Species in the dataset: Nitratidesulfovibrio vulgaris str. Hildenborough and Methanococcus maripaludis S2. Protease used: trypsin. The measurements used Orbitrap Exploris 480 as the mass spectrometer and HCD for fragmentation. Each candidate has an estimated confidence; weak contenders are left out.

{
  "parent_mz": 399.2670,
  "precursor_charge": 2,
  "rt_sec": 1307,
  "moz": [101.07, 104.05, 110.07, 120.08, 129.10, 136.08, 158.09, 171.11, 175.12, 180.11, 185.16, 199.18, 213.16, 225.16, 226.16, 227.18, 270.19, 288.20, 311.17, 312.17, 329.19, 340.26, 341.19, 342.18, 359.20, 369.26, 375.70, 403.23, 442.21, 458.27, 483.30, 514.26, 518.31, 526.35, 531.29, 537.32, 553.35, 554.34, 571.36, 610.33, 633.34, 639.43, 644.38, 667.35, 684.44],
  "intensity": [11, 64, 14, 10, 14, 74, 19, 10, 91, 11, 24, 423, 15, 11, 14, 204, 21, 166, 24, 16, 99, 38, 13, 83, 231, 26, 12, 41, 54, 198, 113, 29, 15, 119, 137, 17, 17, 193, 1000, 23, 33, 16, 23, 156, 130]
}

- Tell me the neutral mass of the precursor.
  796.519 Da, from (m/z − 1.00728) × 2.

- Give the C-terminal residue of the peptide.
  Arginine, R.

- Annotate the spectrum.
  [(175.12, "y1+"), (359.20, "y3+"), (458.27, "y4+"), (571.36, "y5+"), (684.44, "y6+"), (227.18, "b2+"), (340.26, "b3+"), (158.09, "y1-NH3+"), (341.19, "y3-H2O+"), (342.18, "y3-NH3+"), (553.35, "y5-H2O+"), (199.18, "a2+"), (185.16, "internal LV-CO"), (213.16, "internal LV")]

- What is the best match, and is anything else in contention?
  IILVPSR (confidence 99%)
Looks chimeric with: RLVNALQDIR, 3+, precursor 399.91. Ions: b2+ 270.19, y2+ 288.20, b3+ 369.26, y3+ 403.23, b4+ 483.30, y4+ 531.29, b5+ 554.34, y5+ 644.38